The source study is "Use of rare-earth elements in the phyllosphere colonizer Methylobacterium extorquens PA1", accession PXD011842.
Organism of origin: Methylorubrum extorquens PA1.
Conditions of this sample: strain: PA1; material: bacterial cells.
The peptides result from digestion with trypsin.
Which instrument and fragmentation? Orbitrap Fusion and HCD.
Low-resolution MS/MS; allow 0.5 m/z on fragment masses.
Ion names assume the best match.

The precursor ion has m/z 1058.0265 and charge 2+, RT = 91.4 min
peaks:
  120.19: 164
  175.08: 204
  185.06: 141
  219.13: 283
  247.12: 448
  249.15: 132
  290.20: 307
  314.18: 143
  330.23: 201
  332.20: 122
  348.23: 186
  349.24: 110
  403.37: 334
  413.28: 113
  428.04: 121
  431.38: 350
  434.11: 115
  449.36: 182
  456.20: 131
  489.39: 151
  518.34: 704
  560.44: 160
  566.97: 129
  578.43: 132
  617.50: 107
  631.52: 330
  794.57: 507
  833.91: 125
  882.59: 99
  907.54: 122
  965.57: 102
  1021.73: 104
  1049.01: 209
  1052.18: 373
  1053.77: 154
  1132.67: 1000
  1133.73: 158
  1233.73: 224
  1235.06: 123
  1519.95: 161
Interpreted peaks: 175.08 [y1 +R], 290.20 [y2 +D], 403.37 [y3 +I], 518.34 [y4 +D], 631.52 [y5 +L], 794.57 [y6 +Y], 907.54 [y7 +L], 1132.67 [y9 +PQ], 566.97 [y9++], 1233.73 [y10 +T], 617.50 [y10++], 1519.95 [y13 +GND], 833.91 [y14++ +F], 247.12 [b2 +VF], 348.23 [b3 +T], 449.36 [b4 +T], 882.59 [b8], 330.23 [b3-H2O], 431.38 [b4-H2O], 578.43 [b5-H2O], 965.57 [b9-H2O], 219.13 [a2], 1049.01 [precursor-H2O++], 120.19 [immonium F], 1133.73 [y9 iso1]
Best hit: VFTTFGNDTPQLYLDIDR
ID confidence: secure
Modified residues: none
Elemental formula: C96H143N23O31
Error: +3.0 ppm
Measured neutral mass: 2114.038 Da